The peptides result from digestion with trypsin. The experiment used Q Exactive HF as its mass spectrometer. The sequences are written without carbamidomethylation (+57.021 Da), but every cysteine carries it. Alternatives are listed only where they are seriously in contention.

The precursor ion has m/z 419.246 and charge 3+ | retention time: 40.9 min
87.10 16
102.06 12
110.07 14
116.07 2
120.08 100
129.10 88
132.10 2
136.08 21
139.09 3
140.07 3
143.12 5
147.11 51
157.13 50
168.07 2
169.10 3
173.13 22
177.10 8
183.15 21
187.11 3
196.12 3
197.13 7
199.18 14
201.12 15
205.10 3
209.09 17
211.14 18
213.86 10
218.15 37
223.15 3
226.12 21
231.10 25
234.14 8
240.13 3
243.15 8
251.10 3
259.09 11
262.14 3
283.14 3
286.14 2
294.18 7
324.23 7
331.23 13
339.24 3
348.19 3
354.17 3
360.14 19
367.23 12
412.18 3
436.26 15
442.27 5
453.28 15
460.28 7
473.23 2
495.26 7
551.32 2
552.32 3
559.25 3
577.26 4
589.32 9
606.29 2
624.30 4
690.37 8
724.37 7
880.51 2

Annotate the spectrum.
- 147.11: y1
- 218.15: y2
- 331.23: y3
- 460.28: y4
- 589.32: y5
- 690.37: y6
- 243.15: b2
- 453.28: b4
- 129.10: y1-H2O
- 201.12: y2-NH3
- 442.27: y4-H2O
- 226.12: b2-NH3
- 436.26: b4-NH3
- 324.23: int. PLL
- 339.24: int. KPL
- 360.14: int. TEE
- 473.23: int. LTEE
- 102.06: imm E

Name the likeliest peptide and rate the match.
NKPLLTEELAK (very strong, 99%)

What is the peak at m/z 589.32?
m/z 589.32 is labelled y5, which refers to the last 5 residues (EELAK), charge 1+.